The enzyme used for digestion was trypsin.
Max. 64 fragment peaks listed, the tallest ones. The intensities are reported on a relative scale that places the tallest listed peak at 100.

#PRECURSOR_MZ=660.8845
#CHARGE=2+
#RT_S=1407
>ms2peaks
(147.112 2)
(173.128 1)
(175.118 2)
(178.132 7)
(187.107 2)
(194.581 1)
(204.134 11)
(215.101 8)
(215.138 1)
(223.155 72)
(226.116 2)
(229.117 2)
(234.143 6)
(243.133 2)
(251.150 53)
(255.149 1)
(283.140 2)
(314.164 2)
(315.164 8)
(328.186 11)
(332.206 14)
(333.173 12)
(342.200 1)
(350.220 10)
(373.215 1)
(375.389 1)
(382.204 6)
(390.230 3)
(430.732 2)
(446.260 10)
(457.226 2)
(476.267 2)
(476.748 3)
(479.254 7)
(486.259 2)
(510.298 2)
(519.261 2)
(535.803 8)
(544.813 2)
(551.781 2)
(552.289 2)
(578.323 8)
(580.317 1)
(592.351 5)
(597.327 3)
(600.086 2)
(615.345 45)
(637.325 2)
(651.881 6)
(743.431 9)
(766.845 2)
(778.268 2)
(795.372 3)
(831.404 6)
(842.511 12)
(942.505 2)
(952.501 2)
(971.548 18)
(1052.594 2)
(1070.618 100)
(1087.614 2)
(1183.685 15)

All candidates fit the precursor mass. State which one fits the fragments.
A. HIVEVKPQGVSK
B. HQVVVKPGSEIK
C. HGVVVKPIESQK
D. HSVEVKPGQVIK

A, namely HIVEVKPQGVSK. Compare the matched b and y ions: 16 for A, 4 for B, 3 for C and 3 for D.

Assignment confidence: 99%
Fragment assignments: y(1) (147.112) | y(2) (234.143) | y(4) (390.230) | y(6) (615.345) | y(7) (743.431) | y(8) (842.511) | y(9) (971.548) | y(10) (1070.618) | y(10) 2+ (535.803) | y(11) (1183.685) | y(11) 2+ (592.351) | b(2) (251.150) | b(3) (350.220) | b(4) (479.254) | b(5) (578.323) | b(10) (1087.614) | y(4)-NH3 (373.215) | y(6)-H2O (597.327) | y(10)-H2O (1052.594) | b(3)-H2O (332.206) | b(9)-NH3 2+ (486.259) | a(2) (223.155) | precursor-H2O 2+ (651.881) | int VS (187.107) | int PQ (226.116) | int VE (229.117) | int PQG (283.140) | int VEV (328.186) | int IVE (342.200) | int PQGV (382.204)